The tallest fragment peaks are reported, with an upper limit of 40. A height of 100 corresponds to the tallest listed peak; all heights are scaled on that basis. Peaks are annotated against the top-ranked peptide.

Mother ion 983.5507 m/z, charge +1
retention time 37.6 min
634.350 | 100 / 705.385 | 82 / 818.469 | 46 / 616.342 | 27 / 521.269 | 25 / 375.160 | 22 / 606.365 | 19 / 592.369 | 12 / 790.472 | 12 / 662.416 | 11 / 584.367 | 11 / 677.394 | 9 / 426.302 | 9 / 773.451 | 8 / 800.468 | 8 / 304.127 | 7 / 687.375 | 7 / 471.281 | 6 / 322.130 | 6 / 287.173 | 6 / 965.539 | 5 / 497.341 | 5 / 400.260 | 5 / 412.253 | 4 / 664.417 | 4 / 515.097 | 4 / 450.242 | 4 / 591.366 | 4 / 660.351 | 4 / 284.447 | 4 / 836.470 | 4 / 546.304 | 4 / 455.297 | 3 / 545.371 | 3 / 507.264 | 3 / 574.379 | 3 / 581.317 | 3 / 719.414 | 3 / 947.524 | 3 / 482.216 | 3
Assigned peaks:
662.416,y6
521.269,b5
634.350,b6 +I
705.385,b7 +A
818.469,b8 +L
375.160,b4-H2O
616.342,b6-H2O
687.375,b7-H2O
800.468,b8-H2O
677.394,a7
790.472,a8
965.539,precursor-H2O
287.173,int SAK
426.302,int KIAL
Possible identities:
#1 AYSAKIALF, 0.99
Monoisotopic mass: 982.5488 Da
Precursor error: -5.4 ppm
Explained intensity: 73%
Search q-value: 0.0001
Organism: Homo sapiens
Measured neutral mass: 982.543 Da
Residues the ladder does not order: A1-S3, A4-K5

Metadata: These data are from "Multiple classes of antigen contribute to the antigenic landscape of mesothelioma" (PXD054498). In terms of species, the sample is from Homo sapiens. Recorded for this sample: material: pleural effusion cells; clinical group: epithelioid malignant pleural mesothelioma; extract: HLA class I peptides (W6/32 immunoprecipitation). Digestion enzyme: none used. Measured on Bruker Daltonics timsTOF series.